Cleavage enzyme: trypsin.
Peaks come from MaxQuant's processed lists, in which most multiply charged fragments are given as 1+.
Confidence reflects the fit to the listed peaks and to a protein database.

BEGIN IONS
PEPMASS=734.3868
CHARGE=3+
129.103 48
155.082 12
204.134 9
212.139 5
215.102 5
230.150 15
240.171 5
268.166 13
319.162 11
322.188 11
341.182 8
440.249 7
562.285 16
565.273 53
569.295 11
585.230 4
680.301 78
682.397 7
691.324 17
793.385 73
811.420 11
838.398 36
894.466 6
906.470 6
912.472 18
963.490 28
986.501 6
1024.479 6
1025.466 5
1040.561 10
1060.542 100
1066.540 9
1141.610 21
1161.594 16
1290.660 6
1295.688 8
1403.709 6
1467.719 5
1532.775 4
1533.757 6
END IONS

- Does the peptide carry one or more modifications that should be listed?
  Yes, modified as follows: deamidation on N15.

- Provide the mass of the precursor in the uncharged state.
  Neutral mass = 3 × (m/z − 1.00728) = 2200.139 Da.

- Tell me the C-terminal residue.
  R, that is, arginine.

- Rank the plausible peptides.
    TKPDKVEIETPGILN[+0.9840]GGEFR | 0.98

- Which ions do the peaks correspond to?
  [(155.082, "internal PG"), (212.139, "b(2)-H2O+"), (230.150, "b(2)+"), (268.166, "internal PGI"), (322.188, "y(2)+"), (341.182, "internal KPD"), (440.249, "internal PDKV"), (565.273, "y(5)+"), (569.295, "internal PDKVE"), (680.301, "y(6)+"), (793.385, "y(7)+"), (906.470, "y(8)+"), (963.490, "y(9)+"), (986.501, "y(18)++"), (1040.561, "b(9)+"), (1060.542, "y(10)+"), (1141.610, "b(10)+"), (1161.594, "y(11)+"), (1295.688, "b(12)+"), (1403.709, "y(13)+")]

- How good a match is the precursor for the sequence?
  We calculate m/z 734.3865, so the error is +0.5 ppm.

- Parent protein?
  Uncharacterized protein LOC113496986 isoform X1 (LOC113496986, A0A7E5VV43, Trichoplusia ni), residues 69 to 88.